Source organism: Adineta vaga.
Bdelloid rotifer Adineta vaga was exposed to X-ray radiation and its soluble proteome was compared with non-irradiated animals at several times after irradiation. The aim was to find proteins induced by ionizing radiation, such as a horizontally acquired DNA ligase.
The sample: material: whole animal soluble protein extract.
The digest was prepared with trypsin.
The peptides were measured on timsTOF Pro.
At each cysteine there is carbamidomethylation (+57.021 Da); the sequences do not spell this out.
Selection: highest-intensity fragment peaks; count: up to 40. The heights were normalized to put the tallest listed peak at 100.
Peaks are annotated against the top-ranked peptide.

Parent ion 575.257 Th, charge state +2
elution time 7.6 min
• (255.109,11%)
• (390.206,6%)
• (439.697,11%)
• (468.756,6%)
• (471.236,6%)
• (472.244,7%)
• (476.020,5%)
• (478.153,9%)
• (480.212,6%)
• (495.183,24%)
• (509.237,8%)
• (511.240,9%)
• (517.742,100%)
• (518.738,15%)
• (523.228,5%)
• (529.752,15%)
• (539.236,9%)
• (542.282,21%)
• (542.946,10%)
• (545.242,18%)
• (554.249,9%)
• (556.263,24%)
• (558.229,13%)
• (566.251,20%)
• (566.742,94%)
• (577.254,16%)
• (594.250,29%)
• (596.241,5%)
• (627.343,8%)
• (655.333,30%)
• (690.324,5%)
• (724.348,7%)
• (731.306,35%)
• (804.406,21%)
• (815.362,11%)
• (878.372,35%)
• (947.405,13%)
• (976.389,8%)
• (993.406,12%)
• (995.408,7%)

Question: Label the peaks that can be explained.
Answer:
mz,ion
255.109,b2-NH3
439.697,y6 2+
478.153,y3-NH3
495.183,y3
509.237,y7-NH3 2+
517.742,y7 2+
539.236,b4-NH3
556.263,b4
566.251,p-H2O 2+
566.742,p-NH3 2+
594.250,y4
655.333,b5
731.306,y5
815.362,b6
878.372,y6

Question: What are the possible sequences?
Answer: DRFHVCCR - almost certain

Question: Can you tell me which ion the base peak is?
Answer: Identity of m/z 517.742: y7 2+ - the last 7 residues (RFHVCCR), charge 2+.

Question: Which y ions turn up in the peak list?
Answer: y3, y4, y5, y6 and y7.